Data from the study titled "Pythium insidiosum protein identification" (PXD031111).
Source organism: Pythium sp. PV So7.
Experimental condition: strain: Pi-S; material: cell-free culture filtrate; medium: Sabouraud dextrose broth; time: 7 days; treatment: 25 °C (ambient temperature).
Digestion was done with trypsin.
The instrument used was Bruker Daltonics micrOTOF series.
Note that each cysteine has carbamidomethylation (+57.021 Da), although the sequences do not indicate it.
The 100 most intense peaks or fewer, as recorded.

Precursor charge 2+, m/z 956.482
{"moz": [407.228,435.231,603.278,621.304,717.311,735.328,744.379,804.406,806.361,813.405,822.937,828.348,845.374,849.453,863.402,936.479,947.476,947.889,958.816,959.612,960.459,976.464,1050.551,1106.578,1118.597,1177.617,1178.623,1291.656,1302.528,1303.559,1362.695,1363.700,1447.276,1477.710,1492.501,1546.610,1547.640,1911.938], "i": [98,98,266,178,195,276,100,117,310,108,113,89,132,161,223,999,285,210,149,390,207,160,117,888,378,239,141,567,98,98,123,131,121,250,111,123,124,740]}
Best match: SSIFDANAGISLNDNFVK (90%)
Formula: C84H130N22O29 | Explained intensity: 69% | Cleavages seen: 8 of 17 | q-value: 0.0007 | Measured neutral mass: 1910.949 Da | Residues whose order the peaks leave open: S1-F4, L12-K18
Marked peaks:
y7: 849.453
y8: 936.479
y10: 1106.578
y11: 1177.617
y12: 1291.656
y13: 1362.695
y14: 1477.710
b4: 435.231
b7: 735.328
b8: 806.361
b9: 863.402
b10: 976.464
b6-H2O: 603.278
b7-H2O: 717.311
b9-H2O: 845.374
a4: 407.228
precursor-H2O++: 947.476
precursor: 1911.938
y11 iso1: 1178.623
y13 iso1: 1363.700